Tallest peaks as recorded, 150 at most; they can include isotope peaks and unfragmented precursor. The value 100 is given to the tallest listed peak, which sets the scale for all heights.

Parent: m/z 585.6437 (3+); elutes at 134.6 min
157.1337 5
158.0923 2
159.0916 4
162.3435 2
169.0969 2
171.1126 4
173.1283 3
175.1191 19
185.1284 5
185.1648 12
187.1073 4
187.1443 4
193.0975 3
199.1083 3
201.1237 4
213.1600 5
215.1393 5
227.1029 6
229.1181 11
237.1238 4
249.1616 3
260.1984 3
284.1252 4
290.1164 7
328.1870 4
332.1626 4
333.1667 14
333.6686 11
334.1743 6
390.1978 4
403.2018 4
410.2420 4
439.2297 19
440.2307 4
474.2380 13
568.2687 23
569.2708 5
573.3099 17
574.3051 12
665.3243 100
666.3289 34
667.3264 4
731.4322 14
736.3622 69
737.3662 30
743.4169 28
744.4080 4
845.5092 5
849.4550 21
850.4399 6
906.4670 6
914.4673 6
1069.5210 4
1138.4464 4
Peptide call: GKTQSYAIFVVRDDR - favoured, 70%
Precursor neutral mass: 1753.909 Da
Ions assigned: 175.1191 y1, 665.3243 b6, 333.1667 b6²⁺, 736.3622 b7, 849.4550 b8, 158.0923 y1-NH3, 169.0969 b2-NH3, 157.1337 internal AI-CO, 185.1284 internal AI, 333.6686 b6²⁺+i, 666.3289 b6+i, 667.3264 b6+2i, 737.3662 b7+i

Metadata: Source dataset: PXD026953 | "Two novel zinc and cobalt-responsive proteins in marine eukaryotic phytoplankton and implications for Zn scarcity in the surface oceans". Sample details: organism: Thalassiosira pseudonana; strain: CCMP1335; material: whole cells; treatment: cobalt added (no zinc); time: log phase; medium: EDTA-buffered trace metal seawater medium. Proteolysis: trypsin. Instrument used: Q Exactive.